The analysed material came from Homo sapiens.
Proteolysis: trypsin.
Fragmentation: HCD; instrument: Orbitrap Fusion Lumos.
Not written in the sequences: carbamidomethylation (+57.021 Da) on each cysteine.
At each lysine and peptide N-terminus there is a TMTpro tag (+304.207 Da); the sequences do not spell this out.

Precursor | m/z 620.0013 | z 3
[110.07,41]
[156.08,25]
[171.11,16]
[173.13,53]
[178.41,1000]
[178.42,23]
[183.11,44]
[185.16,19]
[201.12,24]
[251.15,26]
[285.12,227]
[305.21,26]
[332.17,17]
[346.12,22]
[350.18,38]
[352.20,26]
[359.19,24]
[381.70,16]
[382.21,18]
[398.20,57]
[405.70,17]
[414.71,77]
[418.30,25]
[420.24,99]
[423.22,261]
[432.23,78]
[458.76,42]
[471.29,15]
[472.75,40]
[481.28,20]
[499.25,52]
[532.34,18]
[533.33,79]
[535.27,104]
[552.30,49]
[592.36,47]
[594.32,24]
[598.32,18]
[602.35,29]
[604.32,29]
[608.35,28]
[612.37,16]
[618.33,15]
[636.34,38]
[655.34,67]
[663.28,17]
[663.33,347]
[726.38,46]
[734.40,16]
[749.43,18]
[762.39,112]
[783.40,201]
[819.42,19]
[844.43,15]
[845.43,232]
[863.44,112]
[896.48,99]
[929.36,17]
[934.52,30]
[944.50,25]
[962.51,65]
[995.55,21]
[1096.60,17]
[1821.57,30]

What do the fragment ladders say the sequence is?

The neutral mass calculated from the precursor m/z 620.0013 and charge 3+ is 1856.982 Da.

Beginning at water plus a proton (19.018), read the y ions from the C-terminus:
y2 285.12: +266.10 = a gap, perhaps E + H
y3 398.20: +113.08 = L/I
y4 499.25: +101.05 = T
y5 598.32: +99.07 = V
y6 655.34: +57.02 = G
y7 726.38: +71.04 = A
y8 783.40: +57.02 = G
y9 896.48: +113.08 = L/I
y10 995.55: +99.07 = V
y11 1096.60: +101.05 = T
Delta (MH+ - last y): 761.39 = an open gap

The b ladder begins at 1.007 (a proton) and is read from the N-terminus:
b1 420.24: +419.23 = D with the terminal +304.21
b2 535.27: +115.03 = D
b3 663.33: +128.06 = Q
b4 762.39: +99.06 = V
b5 863.44: +101.05 = T
b6 962.51: +99.07 = V

Partial sequence: DDQVTVLGAGVTL<gap 266.10>. L is written for L/I.

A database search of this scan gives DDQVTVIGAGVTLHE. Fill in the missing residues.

Gap 266.10 -> HE (266.102)
Calculated mass 1856.980 Da; observed 1856.982 Da.

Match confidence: 0.99
Peaks accounted for: imm H (110.07); IG internal (171.11); VT-CO internal (173.13); VT-H2O internal (183.11); VT internal (201.12); LH internal (251.15); y2 (285.12); whole tag (305.21); TLH internal (352.20); y3 (398.20); b1 (420.24); y4 (499.25); b2 (535.27); y5 (598.32); y6 (655.34); b3 (663.33); y7 (726.38); a4 (734.40); b4 (762.39); y8 (783.40); b5-H2O (845.43); b5 (863.44); y9 (896.48); a6 (934.52); b6-H2O (944.50); b6 (962.51); y10 (995.55); y11 (1096.60)